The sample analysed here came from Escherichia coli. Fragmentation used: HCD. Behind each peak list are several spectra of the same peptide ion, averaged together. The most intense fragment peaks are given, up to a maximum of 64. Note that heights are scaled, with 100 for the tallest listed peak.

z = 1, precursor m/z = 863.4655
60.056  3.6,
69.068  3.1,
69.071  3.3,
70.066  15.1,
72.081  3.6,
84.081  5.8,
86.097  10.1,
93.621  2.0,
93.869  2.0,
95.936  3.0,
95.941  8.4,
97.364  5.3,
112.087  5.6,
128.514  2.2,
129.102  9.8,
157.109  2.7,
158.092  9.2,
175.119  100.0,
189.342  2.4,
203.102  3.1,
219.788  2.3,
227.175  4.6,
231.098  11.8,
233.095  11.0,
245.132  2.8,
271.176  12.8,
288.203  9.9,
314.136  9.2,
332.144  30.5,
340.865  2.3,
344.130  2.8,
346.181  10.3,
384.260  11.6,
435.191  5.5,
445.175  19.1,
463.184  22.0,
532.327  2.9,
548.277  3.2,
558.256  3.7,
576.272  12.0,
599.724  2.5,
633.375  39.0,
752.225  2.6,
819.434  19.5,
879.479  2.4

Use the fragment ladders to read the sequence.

The precursor at m/z 863.4655 with charge 1+ has a neutral mass of 862.458 Da.

y ladder, read from the C-terminal end, beginning with water plus a proton (19.018):
y1 175.119: +156.101 = R
y2 288.203: +113.084 = L/I
y4 532.327: +244.124 = a mass that would fit F + P, or L/I + M
y5 633.375: +101.048 = T
From the last y ion to the whole peptide (MH+): 230.09 = a mass that would fit E + T, or M + V

The b series is read from the N-terminus and starts from a proton (1.007):
b2 231.098: +230.091 = a mass that would fit E + T, or M + V
b3 332.144: +101.046 = T
b4 463.184: +131.040 = M
b5 576.272: +113.088 = L/I
MH+ less water exceeds the last b ion by 269.18, corresponding to a mass that would fit L/I + R

These singly charged ions give only part of the sequence: [gap 230.091]TMLLR. I and L are not distinguished.

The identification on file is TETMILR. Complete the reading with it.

- TE: calculated 230.090, observed 230.091
The whole peptide comes to 862.458 Da, against 862.458 measured.

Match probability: 0.99
Ions assigned:
86.097 → immonium L/I
112.087 → immonium R-NH3
157.109 → y1-H2O
175.119 → y1
203.102 → a2
227.175 → internal IL
231.098 → b2
233.095 → internal TM
245.132 → internal MI
288.203 → y2
332.144 → b3
346.181 → internal TMI
435.191 → a4
445.175 → b4-H2O
463.184 → b4
532.327 → y4
548.277 → a5
558.256 → b5-H2O
576.272 → b5
633.375 → y5